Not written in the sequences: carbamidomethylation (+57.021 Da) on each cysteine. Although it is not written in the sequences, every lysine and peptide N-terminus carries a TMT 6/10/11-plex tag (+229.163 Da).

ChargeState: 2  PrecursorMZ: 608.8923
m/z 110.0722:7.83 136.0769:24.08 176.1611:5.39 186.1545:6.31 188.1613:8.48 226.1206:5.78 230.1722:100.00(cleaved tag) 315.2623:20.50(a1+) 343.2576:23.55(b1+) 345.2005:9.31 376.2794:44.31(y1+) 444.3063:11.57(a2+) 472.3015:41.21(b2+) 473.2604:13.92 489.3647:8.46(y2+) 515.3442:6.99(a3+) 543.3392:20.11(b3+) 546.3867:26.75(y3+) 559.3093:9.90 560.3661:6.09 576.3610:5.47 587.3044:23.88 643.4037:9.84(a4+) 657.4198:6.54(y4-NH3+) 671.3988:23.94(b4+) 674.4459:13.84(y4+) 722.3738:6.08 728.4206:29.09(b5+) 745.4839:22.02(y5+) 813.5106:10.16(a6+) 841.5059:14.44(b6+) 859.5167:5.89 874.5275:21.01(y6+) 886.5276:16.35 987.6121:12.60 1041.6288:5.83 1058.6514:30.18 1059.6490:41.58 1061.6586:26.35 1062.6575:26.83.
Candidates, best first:
1. LEAQGIK (0.99)
PTMs: only the fixed ones
Precursor mass error: +8.9 ppm
Bond coverage: 6 of 6
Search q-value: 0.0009
Protein: Aspartate racemase (Dhaf_1262, B8G1A4)
Position in protein: 138-144
Species: Desulfitobacterium hafniense
Order not fixed by the main ion series: none

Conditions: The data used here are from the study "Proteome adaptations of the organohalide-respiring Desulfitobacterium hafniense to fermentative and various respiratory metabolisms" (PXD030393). organism=Desulfitobacterium hafniense DCB-2. Sample conditions: strain: DCB-2; material: cells; extract: OFF-Gel peptide fraction; fraction: 07. The digest was prepared with trypsin. The instrument in this experiment was Orbitrap Fusion Lumos; ions were fragmented by HCD.